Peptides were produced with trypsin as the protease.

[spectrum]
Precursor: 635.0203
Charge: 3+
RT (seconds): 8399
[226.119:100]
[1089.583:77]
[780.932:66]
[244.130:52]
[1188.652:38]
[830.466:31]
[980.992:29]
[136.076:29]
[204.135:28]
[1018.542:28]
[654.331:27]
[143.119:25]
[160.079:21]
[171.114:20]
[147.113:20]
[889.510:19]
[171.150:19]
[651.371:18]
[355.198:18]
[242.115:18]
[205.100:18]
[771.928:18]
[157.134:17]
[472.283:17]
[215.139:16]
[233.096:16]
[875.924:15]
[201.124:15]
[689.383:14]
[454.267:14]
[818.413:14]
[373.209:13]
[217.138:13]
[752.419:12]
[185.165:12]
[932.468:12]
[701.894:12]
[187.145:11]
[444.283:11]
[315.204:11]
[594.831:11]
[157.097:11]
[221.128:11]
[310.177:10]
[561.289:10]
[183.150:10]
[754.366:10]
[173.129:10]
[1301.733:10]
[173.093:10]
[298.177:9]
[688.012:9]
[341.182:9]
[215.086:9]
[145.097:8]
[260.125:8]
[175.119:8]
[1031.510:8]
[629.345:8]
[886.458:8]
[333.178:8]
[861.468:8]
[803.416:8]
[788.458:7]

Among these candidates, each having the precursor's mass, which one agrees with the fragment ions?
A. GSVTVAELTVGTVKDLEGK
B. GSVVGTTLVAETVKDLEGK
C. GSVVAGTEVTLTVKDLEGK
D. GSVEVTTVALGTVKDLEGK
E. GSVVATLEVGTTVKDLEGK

B

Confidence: 99%
Peak labels: 143.119 -> int(VA-CO); 147.113 -> y1; 157.097 -> int(VG); 171.114 -> int(VA); 173.129 -> int(TV-CO); 187.145 -> int(TL-CO); 201.124 -> int(TV); 204.135 -> y2; 215.139 -> int(TL); 226.119 -> b3-H2O; 242.115 -> int(GTT-H2O); 244.130 -> b3; 260.125 -> int(GTT); 333.178 -> y3; 373.209 -> int(GTTL); 561.289 -> y5; 594.831 -> y11++; 629.345 -> parent-NH3+++; 651.371 -> y12++; 689.383 -> y6; 701.894 -> y13++; 752.419 -> y14++; 771.928 -> y15-H2O++; 780.932 -> y15++; 788.458 -> y7; 830.466 -> y16++; 889.510 -> y8; 1018.542 -> y9; 1089.583 -> y10; 1188.652 -> y11; 1301.733 -> y12